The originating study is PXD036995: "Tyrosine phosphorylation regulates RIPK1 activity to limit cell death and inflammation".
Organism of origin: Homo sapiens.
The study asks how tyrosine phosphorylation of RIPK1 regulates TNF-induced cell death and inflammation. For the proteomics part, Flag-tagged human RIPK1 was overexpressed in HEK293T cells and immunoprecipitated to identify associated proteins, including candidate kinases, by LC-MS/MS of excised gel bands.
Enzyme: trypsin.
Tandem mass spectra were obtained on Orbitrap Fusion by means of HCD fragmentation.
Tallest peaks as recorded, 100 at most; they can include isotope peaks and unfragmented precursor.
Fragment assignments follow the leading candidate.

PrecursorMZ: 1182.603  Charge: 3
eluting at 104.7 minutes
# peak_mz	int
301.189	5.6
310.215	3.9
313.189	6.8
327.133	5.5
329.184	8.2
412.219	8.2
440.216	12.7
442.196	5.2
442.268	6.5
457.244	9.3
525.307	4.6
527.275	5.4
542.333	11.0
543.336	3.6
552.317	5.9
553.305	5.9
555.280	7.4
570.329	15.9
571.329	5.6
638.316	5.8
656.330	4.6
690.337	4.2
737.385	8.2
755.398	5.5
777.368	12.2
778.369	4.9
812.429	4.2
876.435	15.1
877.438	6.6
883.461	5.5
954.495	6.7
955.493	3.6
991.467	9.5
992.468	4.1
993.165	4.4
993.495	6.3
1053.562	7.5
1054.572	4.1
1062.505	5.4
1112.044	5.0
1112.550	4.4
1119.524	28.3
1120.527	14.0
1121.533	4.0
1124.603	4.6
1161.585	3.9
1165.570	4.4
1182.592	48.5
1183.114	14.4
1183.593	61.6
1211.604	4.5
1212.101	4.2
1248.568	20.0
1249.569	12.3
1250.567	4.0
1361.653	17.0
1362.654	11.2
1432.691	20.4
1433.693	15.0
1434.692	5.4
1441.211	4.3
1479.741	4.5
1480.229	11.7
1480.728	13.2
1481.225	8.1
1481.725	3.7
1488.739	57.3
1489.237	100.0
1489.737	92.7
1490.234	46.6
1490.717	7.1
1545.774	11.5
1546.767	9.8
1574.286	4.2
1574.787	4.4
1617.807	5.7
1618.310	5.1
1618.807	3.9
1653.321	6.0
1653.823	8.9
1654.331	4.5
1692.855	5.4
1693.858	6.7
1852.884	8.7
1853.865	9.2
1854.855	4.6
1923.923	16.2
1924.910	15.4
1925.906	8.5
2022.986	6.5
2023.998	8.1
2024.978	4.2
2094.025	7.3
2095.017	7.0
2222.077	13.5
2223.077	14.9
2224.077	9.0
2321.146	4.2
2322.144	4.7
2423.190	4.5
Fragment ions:
y4: 527.275
y5: 690.337
y6: 777.368
y7: 876.435
y8: 991.467
y9: 1062.505
y10: 1119.524
y11: 1248.568
y12: 1361.653
y13: 1432.691
y14: 1545.774
y15: 1692.855
y16: 1852.884
y17: 1923.923
y18: 2022.986
y19: 2094.025
y21: 2222.077
y22: 2321.146
y23^2+: 1211.604
y29^2+: 1488.739
b3: 313.189
b5: 457.244
b6: 570.329
b12: 1124.603
y29-H2O^2+: 1479.741
y29-NH3^2+: 1480.229
b5-NH3: 440.216
b6-H2O: 552.317
b6-NH3: 553.305
a6: 542.333
internal ASGL: 329.184
internal PGSAE: 442.196
internal PGSAEL: 555.280
a6 isotope: 543.336
b6 isotope: 571.329
y6 isotope: 778.369
y7 isotope: 877.438
y8 isotope: 992.468
y10 isotope: 1120.527
y10 2nd isotope: 1121.533
y23^2+ isotope: 1212.101
y11 isotope: 1249.569
y11 2nd isotope: 1250.567
y12 isotope: 1362.654
y13 isotope: 1433.693
y13 2nd isotope: 1434.692
y29-NH3^2+ isotope: 1480.728
y29-NH3^2+ 2nd isotope: 1481.225
y29-NH3^2+ 3rd isotope: 1481.725
y29^2+ isotope: 1489.237
y29^2+ 2nd isotope: 1489.737
y29^2+ 3rd isotope: 1490.234
y14 isotope: 1546.767
y15 isotope: 1693.858
y17 isotope: 1924.910
y17 2nd isotope: 1925.906
y18 isotope: 2023.998
y19 isotope: 2095.017
y21 isotope: 2223.077
y21 2nd isotope: 2224.077
y22 isotope: 2322.144
Call: LQASGLPGSAELTVGAAVAC(+57.02)FLALEGADVSYTNHR
Estimated confidence: high
PTMs: carbamidomethylation on C20 | Calculated mass: 3544.7620 Da | Intensity explained: 72% | Backbone bonds with an ion: 22 of 34 | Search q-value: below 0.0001 | Protein: E3 ubiquitin-protein ligase MIB2 (MIB2, Q96AX9) | Location: 735-769